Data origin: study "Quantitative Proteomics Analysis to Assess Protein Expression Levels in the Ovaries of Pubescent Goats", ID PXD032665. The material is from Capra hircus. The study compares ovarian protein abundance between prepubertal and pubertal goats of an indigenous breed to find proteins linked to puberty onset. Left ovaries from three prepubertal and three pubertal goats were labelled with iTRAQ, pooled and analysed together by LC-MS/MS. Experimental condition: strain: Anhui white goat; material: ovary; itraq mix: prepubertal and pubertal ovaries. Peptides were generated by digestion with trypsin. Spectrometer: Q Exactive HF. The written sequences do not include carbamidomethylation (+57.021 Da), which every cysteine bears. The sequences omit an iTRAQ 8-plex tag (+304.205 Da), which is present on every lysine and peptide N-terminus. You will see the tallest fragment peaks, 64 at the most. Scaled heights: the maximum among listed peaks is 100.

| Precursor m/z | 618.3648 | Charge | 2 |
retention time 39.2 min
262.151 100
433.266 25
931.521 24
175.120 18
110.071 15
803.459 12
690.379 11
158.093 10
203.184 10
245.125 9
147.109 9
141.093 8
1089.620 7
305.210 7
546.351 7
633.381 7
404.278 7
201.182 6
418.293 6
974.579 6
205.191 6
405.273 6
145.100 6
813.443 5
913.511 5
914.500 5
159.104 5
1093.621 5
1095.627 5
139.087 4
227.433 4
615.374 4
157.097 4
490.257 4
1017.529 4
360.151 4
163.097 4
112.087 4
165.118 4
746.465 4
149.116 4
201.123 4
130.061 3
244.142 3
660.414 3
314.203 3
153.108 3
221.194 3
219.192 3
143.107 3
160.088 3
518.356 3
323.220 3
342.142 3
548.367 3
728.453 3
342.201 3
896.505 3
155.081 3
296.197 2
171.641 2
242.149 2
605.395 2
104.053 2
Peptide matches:
#1 QLSLLDSR - 0.98
Molecular formula: C46[13C]7H94N15[15N]O17 | Calculated monoisotopic mass: 1234.7188 Da | Share of listed intensity explained: 56% | Cleavages seen: 6 of 7 | Source protein: Dystonin (DST, A0A452G6L7) | Organism: Capra hircus | Observed mass: 1234.715 Da
Fragment ions: immonium R-17 at 112.09; y1-17 at 158.09; y1 at 175.12; internal LS at 201.12; y2-18 at 244.14; y2-17 at 245.13; y2 at 262.15; internal LSL-18 at 296.20; intact tag at 305.21; internal LSL at 314.20; internal LLD at 342.20; y3-17 at 360.15; a1 at 405.27; b1 at 433.27; y4 at 490.26; a2 at 518.36; b2 at 546.35; a3 at 605.40; b3-18 at 615.37; b3 at 633.38; y6 at 690.38; b4-18 at 728.45; b4 at 746.47; y7 at 803.46; b6 at 974.58